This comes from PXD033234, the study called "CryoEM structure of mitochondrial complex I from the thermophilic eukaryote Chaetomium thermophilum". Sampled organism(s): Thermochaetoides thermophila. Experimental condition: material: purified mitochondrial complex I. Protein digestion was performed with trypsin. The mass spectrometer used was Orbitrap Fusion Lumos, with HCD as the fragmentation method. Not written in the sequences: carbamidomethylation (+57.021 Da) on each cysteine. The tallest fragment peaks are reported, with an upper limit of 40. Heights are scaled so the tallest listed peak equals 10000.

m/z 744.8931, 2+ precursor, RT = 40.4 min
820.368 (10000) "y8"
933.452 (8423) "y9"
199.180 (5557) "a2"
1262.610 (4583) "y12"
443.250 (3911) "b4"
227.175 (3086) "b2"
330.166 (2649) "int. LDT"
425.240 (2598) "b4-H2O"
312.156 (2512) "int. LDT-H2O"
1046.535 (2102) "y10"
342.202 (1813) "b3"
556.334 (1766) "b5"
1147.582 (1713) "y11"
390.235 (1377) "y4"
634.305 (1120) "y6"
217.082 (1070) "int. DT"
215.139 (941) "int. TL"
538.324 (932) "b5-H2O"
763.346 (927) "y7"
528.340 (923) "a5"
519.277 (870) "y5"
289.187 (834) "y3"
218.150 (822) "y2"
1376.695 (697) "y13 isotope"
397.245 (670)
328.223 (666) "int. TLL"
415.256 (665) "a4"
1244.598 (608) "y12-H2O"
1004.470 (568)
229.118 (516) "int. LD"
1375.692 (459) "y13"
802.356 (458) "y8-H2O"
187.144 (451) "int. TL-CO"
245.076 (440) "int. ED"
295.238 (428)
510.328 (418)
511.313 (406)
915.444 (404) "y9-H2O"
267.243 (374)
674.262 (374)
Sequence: ILDTLLGEDETAAK
Posterior probability: 0.99
Modified residues: none
Elemental formula: C64H109N15O25
Share of listed intensity explained: 95%
Cleavages seen: 12 of 13
Protein match: Endoplasmic reticulum junction formation protein lunapark (CTHT_0011300, G0S0U8)
Location: 255-268
Organism: Chaetomium thermophilum
Measured neutral mass: 1487.772 Da